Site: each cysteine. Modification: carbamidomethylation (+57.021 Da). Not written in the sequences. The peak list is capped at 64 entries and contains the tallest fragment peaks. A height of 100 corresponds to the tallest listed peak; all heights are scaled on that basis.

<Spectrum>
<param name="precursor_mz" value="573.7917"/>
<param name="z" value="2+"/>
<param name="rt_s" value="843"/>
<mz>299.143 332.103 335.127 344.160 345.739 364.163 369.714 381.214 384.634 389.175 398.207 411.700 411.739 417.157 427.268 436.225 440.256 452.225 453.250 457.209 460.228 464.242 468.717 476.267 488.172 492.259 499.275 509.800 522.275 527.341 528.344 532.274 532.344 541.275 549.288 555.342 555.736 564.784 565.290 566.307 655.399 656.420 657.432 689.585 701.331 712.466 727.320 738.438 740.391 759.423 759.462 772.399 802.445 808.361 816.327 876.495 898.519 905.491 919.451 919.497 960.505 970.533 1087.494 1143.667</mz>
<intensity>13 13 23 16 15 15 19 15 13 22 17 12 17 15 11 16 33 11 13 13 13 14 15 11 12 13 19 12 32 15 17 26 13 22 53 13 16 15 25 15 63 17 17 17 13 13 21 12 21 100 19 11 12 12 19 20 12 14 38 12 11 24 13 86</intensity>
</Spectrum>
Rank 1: NICPIKGCGK [90%]
Formula: C47H83N15O14S2; Bond coverage: 4 of 9; Precursor neutral mass: 1145.569 Da
Fragment matches: y3 at 364.163; y5 at 549.288; y7 at 759.423; y8 at 919.451; y8²⁺ at 460.228; precursor-H2O²⁺ at 564.784

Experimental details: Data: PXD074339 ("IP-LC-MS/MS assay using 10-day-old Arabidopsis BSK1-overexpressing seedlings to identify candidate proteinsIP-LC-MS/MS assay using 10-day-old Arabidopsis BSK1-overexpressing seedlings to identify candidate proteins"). The sample is from Arabidopsis thaliana. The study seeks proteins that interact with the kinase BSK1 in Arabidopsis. Protease used: trypsin. Fragmentation was carried out by CID, with timsTOF Pro as the instrument.